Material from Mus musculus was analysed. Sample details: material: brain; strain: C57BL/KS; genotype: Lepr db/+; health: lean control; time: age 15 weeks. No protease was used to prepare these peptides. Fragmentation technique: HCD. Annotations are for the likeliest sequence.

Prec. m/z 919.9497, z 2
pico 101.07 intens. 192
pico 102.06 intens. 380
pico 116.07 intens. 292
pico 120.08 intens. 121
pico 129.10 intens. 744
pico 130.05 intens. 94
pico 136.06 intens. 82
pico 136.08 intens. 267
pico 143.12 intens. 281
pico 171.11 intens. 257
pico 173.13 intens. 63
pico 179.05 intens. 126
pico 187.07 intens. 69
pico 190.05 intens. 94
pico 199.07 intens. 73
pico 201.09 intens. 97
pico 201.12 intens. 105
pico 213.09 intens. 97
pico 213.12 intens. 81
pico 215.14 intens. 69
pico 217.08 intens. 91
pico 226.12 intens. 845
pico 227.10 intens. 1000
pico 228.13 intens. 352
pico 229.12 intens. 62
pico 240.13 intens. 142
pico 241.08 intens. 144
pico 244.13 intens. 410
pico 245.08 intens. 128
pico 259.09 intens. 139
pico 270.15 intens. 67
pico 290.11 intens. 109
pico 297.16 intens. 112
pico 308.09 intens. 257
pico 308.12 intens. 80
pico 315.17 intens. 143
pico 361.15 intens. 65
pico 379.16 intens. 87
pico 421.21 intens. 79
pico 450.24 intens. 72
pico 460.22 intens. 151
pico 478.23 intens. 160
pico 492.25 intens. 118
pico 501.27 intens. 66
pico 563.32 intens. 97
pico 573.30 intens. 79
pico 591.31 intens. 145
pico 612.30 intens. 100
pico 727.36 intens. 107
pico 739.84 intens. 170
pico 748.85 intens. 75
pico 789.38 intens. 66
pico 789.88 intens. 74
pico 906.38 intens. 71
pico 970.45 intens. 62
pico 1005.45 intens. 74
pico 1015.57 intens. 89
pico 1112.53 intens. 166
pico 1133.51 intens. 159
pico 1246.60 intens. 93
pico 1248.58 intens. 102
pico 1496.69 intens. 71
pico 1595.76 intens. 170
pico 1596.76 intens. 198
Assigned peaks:
| m/z | ion |
|---|---|
| 116.07 | y1 |
| 244.13 | y2 |
| 501.27 | y5 |
| 727.36 | y7 |
| 1248.58 | y11 |
| 171.11 | b2 |
| 228.13 | b3 |
| 315.17 | b4 |
| 478.23 | b5 |
| 591.31 | b6 |
| 1112.53 | b10 |
| 1496.69 | b14 |
| 748.85 | b14^2+ |
| 1595.76 | b15 |
| 226.12 | y2-H2O |
| 227.10 | y2-NH3 |
| 612.30 | y6-H2O |
| 297.16 | b4-H2O |
| 460.22 | b5-H2O |
| 573.30 | b6-H2O |
| 739.84 | b14-H2O^2+ |
| 789.38 | b15-H2O^2+ |
| 143.12 | a2 |
| 450.24 | a5 |
| 563.32 | a6 |
| 173.13 | internal-TV-CO |
| 187.07 | internal-EG |
| 201.12 | internal-TV |
| 213.09 | internal-DP |
| 290.11 | internal-GSY-H2O |
| 308.12 | internal-GSY |
| 421.21 | internal-GSYI |
| 101.07 | imm Q |
| 102.06 | imm E |
| 136.08 | imm Y |
| 789.88 | b15-H2O^2+ isotope |
| 1596.76 | b15 isotope |
Plausible peptides:
* AVGSYIYDKDPEGTVQP - 0.99
Precursor mass error: +6.2 ppm
Matched intensity: 68%
Bonds covered: 10 of 16
Measured neutral mass: 1837.885 Da
Order not shown by the fragments: A1-V2, Y7-D10, P11-E12, G13-T14